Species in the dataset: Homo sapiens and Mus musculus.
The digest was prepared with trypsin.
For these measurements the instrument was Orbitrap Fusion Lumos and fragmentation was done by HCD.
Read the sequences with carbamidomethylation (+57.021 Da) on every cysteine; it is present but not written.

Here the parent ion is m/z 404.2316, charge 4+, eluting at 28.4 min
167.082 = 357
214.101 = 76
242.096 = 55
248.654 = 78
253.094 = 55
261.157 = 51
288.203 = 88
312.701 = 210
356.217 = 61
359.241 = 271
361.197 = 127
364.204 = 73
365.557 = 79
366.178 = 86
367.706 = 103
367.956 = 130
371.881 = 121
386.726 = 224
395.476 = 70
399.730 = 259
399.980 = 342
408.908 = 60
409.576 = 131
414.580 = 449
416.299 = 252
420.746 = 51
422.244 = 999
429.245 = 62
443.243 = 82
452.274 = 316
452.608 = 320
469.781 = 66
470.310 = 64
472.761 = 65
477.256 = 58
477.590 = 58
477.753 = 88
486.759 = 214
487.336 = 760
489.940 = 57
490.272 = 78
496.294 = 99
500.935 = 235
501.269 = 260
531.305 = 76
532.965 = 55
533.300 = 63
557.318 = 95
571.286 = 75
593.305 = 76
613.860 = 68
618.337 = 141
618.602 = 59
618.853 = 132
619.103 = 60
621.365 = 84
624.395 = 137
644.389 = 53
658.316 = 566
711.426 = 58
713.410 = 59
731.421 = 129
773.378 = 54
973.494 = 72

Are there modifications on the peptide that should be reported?
No modifications to list.

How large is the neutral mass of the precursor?
1612.897 Da, which is the difference m/z − 1.00728 multiplied by 4.

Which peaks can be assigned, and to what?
[(416.299, "y3"), (487.336, "y4"), (624.395, "y5"), (312.701, "y5++"), (711.426, "y6"), (356.217, "y6++"), (469.781, "y9++"), (365.557, "y10+++"), (621.365, "y11++"), (414.580, "y11+++"), (452.274, "y12+++"), (489.940, "b13+++"), (470.310, "y4-NH3"), (242.096, "b2-H2O"), (773.378, "b7-NH3"), (443.243, "b8-H2O++"), (973.494, "b9-NH3"), (486.759, "b9-H2O++"), (399.730, "prec-H2O++++"), (399.980, "prec-NH3++++"), (361.197, "internal-FRG"), (452.608, "y12+++ iso1"), (490.272, "b13+++ iso1")]

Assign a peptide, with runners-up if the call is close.
QMIFRGGLSHALRK
Conf.: high
Next best: n/a